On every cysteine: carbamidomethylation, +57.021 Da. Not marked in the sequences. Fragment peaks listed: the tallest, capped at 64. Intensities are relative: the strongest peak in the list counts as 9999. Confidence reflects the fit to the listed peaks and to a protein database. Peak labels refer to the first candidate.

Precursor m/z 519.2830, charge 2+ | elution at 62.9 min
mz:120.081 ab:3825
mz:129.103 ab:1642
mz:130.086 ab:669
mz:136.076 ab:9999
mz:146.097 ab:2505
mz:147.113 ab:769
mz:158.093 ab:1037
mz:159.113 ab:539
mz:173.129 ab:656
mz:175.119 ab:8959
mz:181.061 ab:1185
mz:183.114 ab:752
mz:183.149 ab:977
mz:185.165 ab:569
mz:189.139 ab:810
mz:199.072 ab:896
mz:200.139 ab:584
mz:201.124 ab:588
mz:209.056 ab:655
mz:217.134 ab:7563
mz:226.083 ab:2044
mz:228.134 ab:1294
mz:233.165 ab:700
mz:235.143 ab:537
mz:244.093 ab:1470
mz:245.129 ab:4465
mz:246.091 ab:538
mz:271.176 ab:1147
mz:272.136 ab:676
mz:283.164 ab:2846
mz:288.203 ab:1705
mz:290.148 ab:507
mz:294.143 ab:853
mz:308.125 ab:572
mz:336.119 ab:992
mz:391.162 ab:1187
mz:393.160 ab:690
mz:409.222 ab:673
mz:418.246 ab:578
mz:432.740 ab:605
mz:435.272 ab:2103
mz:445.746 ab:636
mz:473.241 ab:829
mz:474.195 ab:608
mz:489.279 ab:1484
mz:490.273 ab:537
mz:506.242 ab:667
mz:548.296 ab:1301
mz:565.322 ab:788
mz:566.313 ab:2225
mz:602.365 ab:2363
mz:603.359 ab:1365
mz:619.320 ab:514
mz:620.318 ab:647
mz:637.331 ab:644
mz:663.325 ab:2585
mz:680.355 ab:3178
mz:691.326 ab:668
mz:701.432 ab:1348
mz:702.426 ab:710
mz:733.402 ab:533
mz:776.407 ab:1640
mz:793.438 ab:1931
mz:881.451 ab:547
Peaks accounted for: 175.119 -> y(1); 565.322 -> y(4); 283.164 -> y(4)^2+; 680.355 -> y(5); 793.438 -> y(6); 432.740 -> y(7)^2+; 245.129 -> b(2); 473.241 -> b(4); 158.093 -> y(1)-NH3; 548.296 -> y(4)-NH3; 663.325 -> y(5)-NH3; 776.407 -> y(6)-NH3; 146.097 -> a(1); 217.134 -> a(2); 120.081 -> Imm-F; 136.076 -> Imm-Y
First choice: (+26)-FALDAYRR 85%
Cleavages seen: 5 of 7 | Order not shown by the fragments: A5-R7

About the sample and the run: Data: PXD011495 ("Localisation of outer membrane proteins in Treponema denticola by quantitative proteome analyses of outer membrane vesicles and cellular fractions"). Taxon: Treponema denticola ATCC 35405. Digestion was done with trypsin. Acquisition details: instrument Q Exactive, fragmentation HCD.